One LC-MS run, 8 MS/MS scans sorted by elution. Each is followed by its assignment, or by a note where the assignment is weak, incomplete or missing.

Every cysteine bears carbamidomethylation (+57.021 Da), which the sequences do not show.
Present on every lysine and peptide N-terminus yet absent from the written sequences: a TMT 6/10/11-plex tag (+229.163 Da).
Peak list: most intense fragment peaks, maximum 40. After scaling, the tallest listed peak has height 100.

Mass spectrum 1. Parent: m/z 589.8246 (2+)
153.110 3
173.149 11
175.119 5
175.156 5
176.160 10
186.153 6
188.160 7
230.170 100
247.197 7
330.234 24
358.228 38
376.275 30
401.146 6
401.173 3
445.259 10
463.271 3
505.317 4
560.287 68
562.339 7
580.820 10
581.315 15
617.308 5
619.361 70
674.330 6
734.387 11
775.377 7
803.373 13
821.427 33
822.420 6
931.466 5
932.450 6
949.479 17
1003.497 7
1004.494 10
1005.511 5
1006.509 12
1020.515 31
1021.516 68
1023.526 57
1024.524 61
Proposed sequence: GASDGGEK (confidence 70%)
Labelled peaks:
153.110 3 unassigned
173.149 11 unassigned
175.119 5 unassigned
175.156 5 unassigned
176.160 10 unassigned
186.153 6 unassigned
188.160 7 unassigned
230.170 100 cleaved tag
247.197 7 unassigned
330.234 24 a2
358.228 38 b2
376.275 30 y1
401.146 6 unassigned
401.173 3 unassigned
445.259 10 b3
463.271 3 unassigned
505.317 4 y2
560.287 68 b4
562.339 7 y3
580.820 10 prec-H2O²⁺
581.315 15 prec-NH3²⁺
617.308 5 b5
619.361 70 y4
674.330 6 b6
734.387 11 y5
775.377 7 a7
803.373 13 b7
821.427 33 unassigned
822.420 6 unassigned
931.466 5 unassigned
932.450 6 unassigned
949.479 17 unassigned
1003.497 7 unassigned
1004.494 10 unassigned
1005.511 5 unassigned
1006.509 12 unassigned
1020.515 31 unassigned
1021.516 68 unassigned
1023.526 57 unassigned
1024.524 61 unassigned

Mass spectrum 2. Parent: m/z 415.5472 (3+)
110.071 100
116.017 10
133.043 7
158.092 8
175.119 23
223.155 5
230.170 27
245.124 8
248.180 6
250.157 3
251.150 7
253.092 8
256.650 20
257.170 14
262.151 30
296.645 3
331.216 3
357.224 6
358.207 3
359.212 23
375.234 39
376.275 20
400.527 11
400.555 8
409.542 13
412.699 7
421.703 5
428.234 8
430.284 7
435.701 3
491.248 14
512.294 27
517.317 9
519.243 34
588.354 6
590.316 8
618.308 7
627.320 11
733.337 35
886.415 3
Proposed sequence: ECVDHLSR (confidence 99%)
Molecular formula: C48[13C]4H86N15[15N]O17S | Theoretical neutral mass: 1243.6182 Da | Order not shown by the fragments: none
Labelled peaks:
110.071 100 immonium H
116.017 10 unassigned
133.043 7 immonium C(cam)
158.092 8 y1-NH3
175.119 23 y1
223.155 5 int(HL-CO)
230.170 27 cleaved tag
245.124 8 y2-NH3
248.180 6 unassigned
250.157 3 unassigned
251.150 7 int(HL)
253.092 8 int(DH)
256.650 20 y4²⁺
257.170 14 unassigned
262.151 30 y2
296.645 3 unassigned
331.216 3 a1
357.224 6 y3-H2O
358.207 3 y3-NH3
359.212 23 b1
375.234 39 y3
376.275 20 unassigned
400.527 11 unassigned
400.555 8 unassigned
409.542 13 prec-H2O³⁺
412.699 7 unassigned
421.703 5 unassigned
428.234 8 unassigned
430.284 7 unassigned
435.701 3 b5²⁺
491.248 14 a2
512.294 27 y4
517.317 9 unassigned
519.243 34 b2
588.354 6 unassigned
590.316 8 a3
618.308 7 b3
627.320 11 y5
733.337 35 b4
886.415 3 y7

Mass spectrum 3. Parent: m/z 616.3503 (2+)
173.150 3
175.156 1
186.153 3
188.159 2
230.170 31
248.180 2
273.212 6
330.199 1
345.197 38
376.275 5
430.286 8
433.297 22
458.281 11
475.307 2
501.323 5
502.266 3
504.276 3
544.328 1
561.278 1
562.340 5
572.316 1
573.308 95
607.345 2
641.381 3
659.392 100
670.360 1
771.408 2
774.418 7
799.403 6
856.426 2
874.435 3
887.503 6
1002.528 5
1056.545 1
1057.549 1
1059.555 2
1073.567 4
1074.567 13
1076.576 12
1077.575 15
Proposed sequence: DIDPEGK (confidence 99%)
Molecular formula: C48[13C]8H92N10[15N]2O18 | Theoretical neutral mass: 1230.6862 Da | Order not shown by the fragments: none
Labelled peaks:
173.150 3 unassigned
175.156 1 unassigned
186.153 3 unassigned
188.159 2 unassigned
230.170 31 cleaved tag
248.180 2 unassigned
273.212 6 unassigned
330.199 1 y4²⁺
345.197 38 b1
376.275 5 y1
430.286 8 a2
433.297 22 y2
458.281 11 b2
475.307 2 unassigned
501.323 5 unassigned
502.266 3 unassigned
504.276 3 unassigned
544.328 1 y3-H2O
561.278 1 unassigned
562.340 5 y3
572.316 1 unassigned
573.308 95 b3
607.345 2 prec-H2O²⁺
641.381 3 y4-H2O
659.392 100 y4
670.360 1 b4
771.408 2 a5
774.418 7 y5
799.403 6 b5
856.426 2 b6
874.435 3 unassigned
887.503 6 y6
1002.528 5 unassigned
1056.545 1 unassigned
1057.549 1 unassigned
1059.555 2 unassigned
1073.567 4 unassigned
1074.567 13 unassigned
1076.576 12 unassigned
1077.575 15 unassigned

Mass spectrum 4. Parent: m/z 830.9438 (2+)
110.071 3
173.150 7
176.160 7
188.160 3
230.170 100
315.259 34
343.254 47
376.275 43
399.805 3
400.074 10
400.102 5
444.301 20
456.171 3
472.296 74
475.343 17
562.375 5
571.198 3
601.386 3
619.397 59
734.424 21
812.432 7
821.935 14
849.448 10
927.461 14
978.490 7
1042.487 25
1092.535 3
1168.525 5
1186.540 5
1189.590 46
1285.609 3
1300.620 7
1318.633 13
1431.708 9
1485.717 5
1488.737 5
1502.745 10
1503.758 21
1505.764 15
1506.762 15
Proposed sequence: IEPNEDDGSVK (confidence 99%)
Molecular formula: C65[13C]8H119N15[15N]2O26 | Theoretical neutral mass: 1659.8721 Da | Order not shown by the fragments: none
Labelled peaks:
110.071 3 unassigned
173.150 7 unassigned
176.160 7 unassigned
188.160 3 unassigned
230.170 100 cleaved tag
315.259 34 a1
343.254 47 b1
376.275 43 y1
399.805 3 unassigned
400.074 10 unassigned
400.102 5 unassigned
444.301 20 a2
456.171 3 int(PNED)
472.296 74 b2
475.343 17 y2
562.375 5 y3
571.198 3 int(PNEDD)
601.386 3 y4-H2O
619.397 59 y4
734.424 21 y5
812.432 7 b5
821.935 14 prec-H2O²⁺
849.448 10 y6
927.461 14 b6
978.490 7 y7
1042.487 25 b7
1092.535 3 y8
1168.525 5 b9-H2O
1186.540 5 b9
1189.590 46 y9
1285.609 3 b10
1300.620 7 y10-H2O
1318.633 13 y10
1431.708 9 unassigned
1485.717 5 unassigned
1488.737 5 unassigned
1502.745 10 unassigned
1503.758 21 unassigned
1505.764 15 unassigned
1506.762 15 unassigned

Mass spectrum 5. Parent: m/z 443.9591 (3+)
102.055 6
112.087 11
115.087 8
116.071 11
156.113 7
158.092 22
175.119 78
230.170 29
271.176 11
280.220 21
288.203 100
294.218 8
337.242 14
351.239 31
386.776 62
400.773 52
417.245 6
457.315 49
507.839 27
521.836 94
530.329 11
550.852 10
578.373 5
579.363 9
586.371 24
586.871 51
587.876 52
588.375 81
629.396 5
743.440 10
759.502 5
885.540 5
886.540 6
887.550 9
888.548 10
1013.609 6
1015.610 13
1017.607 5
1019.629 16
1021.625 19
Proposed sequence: KNVLELR (confidence 99%)
Molecular formula: C54[13C]8H110N14[15N]2O15 | Theoretical neutral mass: 1328.8546 Da | From protein: Rho GTPase-activating protein 27 (Arhgap27, Q6TLK4) | Taxon: Rattus norvegicus | Order not shown by the fragments: none
Labelled peaks:
102.055 6 immonium E
112.087 11 immonium R-NH3
115.087 8 unassigned
116.071 11 unassigned
156.113 7 unassigned
158.092 22 y1-NH3
175.119 78 y1
230.170 29 cleaved tag
271.176 11 y2-NH3
280.220 21 unassigned
288.203 100 y2
294.218 8 b1²⁺
337.242 14 unassigned
351.239 31 b2²⁺
386.776 62 unassigned
400.773 52 b3²⁺
417.245 6 y3
457.315 49 b4²⁺
507.839 27 unassigned
521.836 94 b5²⁺
530.329 11 y4
550.852 10 unassigned
578.373 5 b6²⁺
579.363 9 unassigned
586.371 24 unassigned
586.871 51 unassigned
587.876 52 unassigned
588.375 81 unassigned
629.396 5 y5
743.440 10 y6
759.502 5 unassigned
885.540 5 unassigned
886.540 6 unassigned
887.550 9 unassigned
888.548 10 unassigned
1013.609 6 unassigned
1015.610 13 unassigned
1017.607 5 unassigned
1019.629 16 unassigned
1021.625 19 unassigned

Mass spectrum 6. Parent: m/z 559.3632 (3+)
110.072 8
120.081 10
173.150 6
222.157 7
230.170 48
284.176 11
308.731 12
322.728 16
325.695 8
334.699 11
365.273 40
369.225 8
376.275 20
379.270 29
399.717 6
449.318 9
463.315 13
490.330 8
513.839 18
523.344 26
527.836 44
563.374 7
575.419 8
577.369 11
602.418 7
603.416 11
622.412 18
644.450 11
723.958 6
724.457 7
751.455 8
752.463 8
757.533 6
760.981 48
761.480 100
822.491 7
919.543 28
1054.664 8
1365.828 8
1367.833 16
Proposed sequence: GKLPAEVFK (confidence 99%)
Molecular formula: C71[13C]12H137N14[15N]3O18 | Theoretical neutral mass: 1675.0641 Da | From protein: Polynucleotide kinase 3'-phosphatase (Pnkp, A0A0G2JUH4) | Taxon: Rattus norvegicus | Order not shown by the fragments: G1-K2
Labelled peaks:
110.072 8 unassigned
120.081 10 immonium F
173.150 6 unassigned
222.157 7 unassigned
230.170 48 cleaved tag
284.176 11 unassigned
308.731 12 unassigned
322.728 16 b2²⁺
325.695 8 unassigned
334.699 11 unassigned
365.273 40 unassigned
369.225 8 unassigned
376.275 20 y1
379.270 29 b3²⁺
399.717 6 unassigned
449.318 9 unassigned
463.315 13 b5²⁺
490.330 8 unassigned
513.839 18 unassigned
523.344 26 y2
527.836 44 b6²⁺
563.374 7 unassigned
575.419 8 unassigned
577.369 11 b7²⁺
602.418 7 unassigned
603.416 11 unassigned
622.412 18 y3
644.450 11 b2
723.958 6 unassigned
724.457 7 unassigned
751.455 8 y4
752.463 8 unassigned
757.533 6 b3
760.981 48 unassigned
761.480 100 unassigned
822.491 7 y5
919.543 28 y6
1054.664 8 b6
1365.828 8 unassigned
1367.833 16 unassigned

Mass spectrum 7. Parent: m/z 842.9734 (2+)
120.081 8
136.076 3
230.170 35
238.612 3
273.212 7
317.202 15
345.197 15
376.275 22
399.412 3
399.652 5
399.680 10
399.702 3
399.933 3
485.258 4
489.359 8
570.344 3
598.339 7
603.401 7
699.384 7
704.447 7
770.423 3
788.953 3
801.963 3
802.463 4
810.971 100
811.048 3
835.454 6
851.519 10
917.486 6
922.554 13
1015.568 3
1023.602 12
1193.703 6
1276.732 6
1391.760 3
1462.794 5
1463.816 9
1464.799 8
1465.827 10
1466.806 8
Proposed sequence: DM(ox)GLTAFTNLK (confidence 99%)
Molecular formula: C69[13C]8H127N15[15N]2O22S | Theoretical neutral mass: 1683.9271 Da | Order not shown by the fragments: G3-L4
Labelled peaks:
120.081 8 immonium F
136.076 3 unassigned
230.170 35 cleaved tag
238.612 3 unassigned
273.212 7 unassigned
317.202 15 a1
345.197 15 b1
376.275 22 y1
399.412 3 unassigned
399.652 5 unassigned
399.680 10 unassigned
399.702 3 unassigned
399.933 3 unassigned
485.258 4 b3-CH4SO
489.359 8 y2
570.344 3 unassigned
598.339 7 b4-CH4SO
603.401 7 y3
699.384 7 b5-CH4SO
704.447 7 y4
770.423 3 b6-CH4SO
788.953 3 unassigned
801.963 3 unassigned
802.463 4 unassigned
810.971 100 prec-CH4SO²⁺
811.048 3 unassigned
835.454 6 unassigned
851.519 10 y5
917.486 6 b7-CH4SO
922.554 13 y6
1015.568 3 unassigned
1023.602 12 y7
1193.703 6 y9
1276.732 6 unassigned
1391.760 3 unassigned
1462.794 5 unassigned
1463.816 9 unassigned
1464.799 8 unassigned
1465.827 10 unassigned
1466.806 8 unassigned

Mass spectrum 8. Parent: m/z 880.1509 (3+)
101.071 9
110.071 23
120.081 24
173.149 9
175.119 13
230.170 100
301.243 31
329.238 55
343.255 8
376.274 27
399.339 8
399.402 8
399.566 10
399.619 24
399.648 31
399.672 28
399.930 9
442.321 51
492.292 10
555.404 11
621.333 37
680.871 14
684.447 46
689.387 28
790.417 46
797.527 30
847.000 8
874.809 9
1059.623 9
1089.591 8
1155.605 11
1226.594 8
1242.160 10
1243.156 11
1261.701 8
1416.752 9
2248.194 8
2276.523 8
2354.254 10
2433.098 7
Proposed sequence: VIIELFDSDQVGKDEFLGR (confidence 99%)
Molecular formula: C114[13C]8H194N26[15N]2O36 | Theoretical neutral mass: 2637.4420 Da | From protein: Myoferlin (Myof, A0ABK0LPZ8) | Taxon: Rattus norvegicus | Order not shown by the fragments: F6-D7, S8-D9, Q10-D14, F16-G18
Labelled peaks:
101.071 9 immonium Q
110.071 23 unassigned
120.081 24 immonium F
173.149 9 unassigned
175.119 13 y1
230.170 100 cleaved tag
301.243 31 a1
329.238 55 b1
343.255 8 unassigned
376.274 27 unassigned
399.339 8 unassigned
399.402 8 unassigned
399.566 10 unassigned
399.619 24 unassigned
399.648 31 unassigned
399.672 28 unassigned
399.930 9 unassigned
442.321 51 b2
492.292 10 y4
555.404 11 b3
621.333 37 y5
680.871 14 y10-NH3²⁺
684.447 46 b4
689.387 28 y10²⁺
790.417 46 y12²⁺
797.527 30 b5
847.000 8 unassigned
874.809 9 unassigned
1059.623 9 b7
1089.591 8 unassigned
1155.605 11 y18²⁺
1226.594 8 unassigned
1242.160 10 unassigned
1243.156 11 unassigned
1261.701 8 unassigned
1416.752 9 unassigned
2248.194 8 unassigned
2276.523 8 unassigned
2354.254 10 unassigned
2433.098 7 unassigned

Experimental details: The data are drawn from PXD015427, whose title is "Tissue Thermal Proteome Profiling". This one is from Rattus norvegicus. The proteins underwent trypsin digestion. Instrument and fragmentation method: Q Exactive, HCD.